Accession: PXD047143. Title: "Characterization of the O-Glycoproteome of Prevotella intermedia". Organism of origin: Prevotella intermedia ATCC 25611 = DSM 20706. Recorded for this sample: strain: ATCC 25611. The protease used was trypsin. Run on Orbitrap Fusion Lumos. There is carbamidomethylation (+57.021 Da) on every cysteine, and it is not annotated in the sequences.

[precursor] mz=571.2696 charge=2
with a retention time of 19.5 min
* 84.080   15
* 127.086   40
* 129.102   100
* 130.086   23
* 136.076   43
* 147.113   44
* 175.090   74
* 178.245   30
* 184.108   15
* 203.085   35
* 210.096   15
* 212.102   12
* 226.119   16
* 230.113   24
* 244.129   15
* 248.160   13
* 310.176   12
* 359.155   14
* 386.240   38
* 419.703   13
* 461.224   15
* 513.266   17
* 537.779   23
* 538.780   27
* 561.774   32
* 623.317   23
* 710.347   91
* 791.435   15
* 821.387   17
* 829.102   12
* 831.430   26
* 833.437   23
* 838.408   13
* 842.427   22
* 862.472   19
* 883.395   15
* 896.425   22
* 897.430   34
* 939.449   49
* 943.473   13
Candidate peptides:
- AMTQSANQYK | 0.99
Elemental formula: C47H76N14O17S
Intensity explained: 55%
Protein's organism: Prevotella intermedia
Precursor neutral mass: 1140.525 Da
Peptide ends: one end was not made by the enzyme
Order taken from the database: A1-M2, A6-Q8
Fragment ions: 147.113 is y_1, 310.176 is y_2, 623.317 is y_5, 710.347 is y_6, 838.408 is y_7, 419.703 is y_7 2+, 939.449 is y_8, 203.085 is b_2, 129.102 is y_1-H2O, 130.086 is y_1-NH3, 821.387 is y_7-NH3, 461.224 is y_8-H2O 2+, 175.090 is a_2, 212.102 is int TQ-H2O, 230.113 is int TQ, 84.080 is imm K-NH3, 136.076 is imm Y